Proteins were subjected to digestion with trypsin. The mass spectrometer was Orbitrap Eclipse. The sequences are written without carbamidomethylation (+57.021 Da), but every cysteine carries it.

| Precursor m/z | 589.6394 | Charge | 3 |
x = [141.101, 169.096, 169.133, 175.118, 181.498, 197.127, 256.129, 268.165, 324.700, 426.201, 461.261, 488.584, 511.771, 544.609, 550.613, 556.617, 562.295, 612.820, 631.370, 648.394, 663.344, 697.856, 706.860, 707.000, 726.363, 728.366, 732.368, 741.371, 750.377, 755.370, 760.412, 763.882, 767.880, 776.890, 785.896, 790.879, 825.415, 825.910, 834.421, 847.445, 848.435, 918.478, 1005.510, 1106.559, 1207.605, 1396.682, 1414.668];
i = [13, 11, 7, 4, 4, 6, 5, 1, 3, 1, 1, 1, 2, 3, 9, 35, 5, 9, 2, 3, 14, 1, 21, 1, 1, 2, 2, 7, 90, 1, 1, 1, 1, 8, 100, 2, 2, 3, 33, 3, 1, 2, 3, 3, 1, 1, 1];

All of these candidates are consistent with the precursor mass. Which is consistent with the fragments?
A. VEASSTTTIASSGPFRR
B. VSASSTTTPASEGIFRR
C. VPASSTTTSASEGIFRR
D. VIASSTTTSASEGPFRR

C; VPASSTTTSASEGIFRR. Matched b and y ions: 2 for A, 4 for B, 13 for C and 4 for D.

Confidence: almost certain, 99%
Assigned peaks: y1+ at 175.118; y5+ at 648.394; y5++ at 324.700; y9++ at 511.771; y10++ at 562.295; y11++ at 612.820; y12++ at 663.344; y13++ at 706.860; y14++ at 750.377; y15++ at 785.896; y16++ at 834.421; y16+++ at 556.617; b2+ at 197.127; b3+ at 268.165; y3-NH3+ at 461.261; y5-NH3+ at 631.370; y6-NH3+ at 760.412; y7-NH3+ at 847.445; y8-NH3+ at 918.478; y9-NH3+ at 1005.510; y10-NH3+ at 1106.559; y11-NH3+ at 1207.605; y13-H2O++ at 697.856; y14-H2O++ at 741.371; y15-H2O++ at 776.890; y16-H2O++ at 825.415; y16-NH3++ at 825.910; a2+ at 169.133; internal PA-CO at 141.101; internal PA at 169.096; internal PAS at 256.129